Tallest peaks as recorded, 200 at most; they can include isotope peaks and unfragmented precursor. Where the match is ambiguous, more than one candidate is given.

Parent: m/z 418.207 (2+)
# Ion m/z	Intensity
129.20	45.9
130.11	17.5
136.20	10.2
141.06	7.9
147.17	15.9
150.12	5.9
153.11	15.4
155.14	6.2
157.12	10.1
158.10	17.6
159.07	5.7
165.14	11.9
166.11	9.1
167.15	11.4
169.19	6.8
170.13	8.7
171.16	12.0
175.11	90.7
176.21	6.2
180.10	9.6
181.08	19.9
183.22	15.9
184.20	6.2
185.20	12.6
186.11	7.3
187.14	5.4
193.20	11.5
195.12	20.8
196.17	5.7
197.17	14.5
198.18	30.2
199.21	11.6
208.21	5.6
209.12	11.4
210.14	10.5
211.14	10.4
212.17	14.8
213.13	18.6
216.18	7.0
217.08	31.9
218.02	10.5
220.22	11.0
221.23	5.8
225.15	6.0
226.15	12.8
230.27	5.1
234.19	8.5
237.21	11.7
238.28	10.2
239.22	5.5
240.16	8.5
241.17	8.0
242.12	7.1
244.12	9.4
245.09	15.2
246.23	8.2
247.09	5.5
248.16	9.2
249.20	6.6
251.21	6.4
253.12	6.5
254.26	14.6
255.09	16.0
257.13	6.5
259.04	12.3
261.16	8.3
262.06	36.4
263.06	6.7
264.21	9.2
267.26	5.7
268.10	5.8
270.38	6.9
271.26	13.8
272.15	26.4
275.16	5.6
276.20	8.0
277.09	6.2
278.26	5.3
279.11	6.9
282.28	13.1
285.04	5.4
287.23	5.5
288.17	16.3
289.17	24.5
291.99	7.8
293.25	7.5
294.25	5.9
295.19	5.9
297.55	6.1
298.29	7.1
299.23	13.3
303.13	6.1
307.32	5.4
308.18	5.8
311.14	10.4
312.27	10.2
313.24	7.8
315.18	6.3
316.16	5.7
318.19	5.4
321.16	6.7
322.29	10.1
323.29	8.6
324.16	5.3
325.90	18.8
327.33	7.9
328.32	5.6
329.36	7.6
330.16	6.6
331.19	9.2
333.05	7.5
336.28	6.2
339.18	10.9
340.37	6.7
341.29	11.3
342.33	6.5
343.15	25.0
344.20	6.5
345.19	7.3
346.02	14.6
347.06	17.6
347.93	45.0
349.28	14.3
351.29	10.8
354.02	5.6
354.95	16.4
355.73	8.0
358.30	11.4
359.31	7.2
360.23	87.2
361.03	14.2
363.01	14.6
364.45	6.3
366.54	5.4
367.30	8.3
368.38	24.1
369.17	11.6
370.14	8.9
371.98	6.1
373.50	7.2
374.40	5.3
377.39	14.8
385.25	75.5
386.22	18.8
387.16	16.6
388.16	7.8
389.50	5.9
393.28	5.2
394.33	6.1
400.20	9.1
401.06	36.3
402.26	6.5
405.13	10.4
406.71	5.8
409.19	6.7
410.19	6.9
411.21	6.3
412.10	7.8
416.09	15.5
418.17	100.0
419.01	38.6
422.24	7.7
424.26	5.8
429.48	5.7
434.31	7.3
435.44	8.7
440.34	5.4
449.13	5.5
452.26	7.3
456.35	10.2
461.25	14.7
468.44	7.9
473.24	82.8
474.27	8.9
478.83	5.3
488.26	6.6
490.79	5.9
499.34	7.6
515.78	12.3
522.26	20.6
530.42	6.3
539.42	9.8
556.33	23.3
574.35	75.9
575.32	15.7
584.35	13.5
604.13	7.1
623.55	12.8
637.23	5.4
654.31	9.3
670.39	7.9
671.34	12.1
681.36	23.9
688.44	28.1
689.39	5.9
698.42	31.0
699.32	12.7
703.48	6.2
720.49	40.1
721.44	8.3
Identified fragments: 157.12 y1-18, 175.11 y1, 244.12 b2-18, 245.09 b2-17, 262.06 b2, 289.17 y2, 360.23 y3, 473.24 y4, 474.27 y4+i, 574.35 y5, 575.32 y5+i, 688.44 y6, 689.39 y6+i
Candidate peptides:
  M(ox)NTLANR (very high, 99%)
Chemical formula: C32H58N12O12S
Calculated mass: 834.4018 Da
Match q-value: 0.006
Protein: Golgi SNAP receptor complex member 1 (GOSR1, O95249)
Location: 205-211
Species: Homo sapiens
Measured neutral mass: 834.399 Da
Order not fixed by the main ion series: none

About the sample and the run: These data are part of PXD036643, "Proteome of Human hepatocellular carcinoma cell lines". Organism of origin: Homo sapiens. Conditions of this sample: run type: fraction series; strain: HCCLM3; material: cultured cells; health: hepatocellular carcinoma; medium: DMEM with 10% fetal bovine serum; extract: whole-cell lysate tryptic peptides, high-pH reversed-phase fractionated; fraction: 3. The proteins had been digested by trypsin. The mass spectrometer used was Q Exactive HF, with HCD as the fragmentation method. Fragment m/z values are accurate only to about 0.5.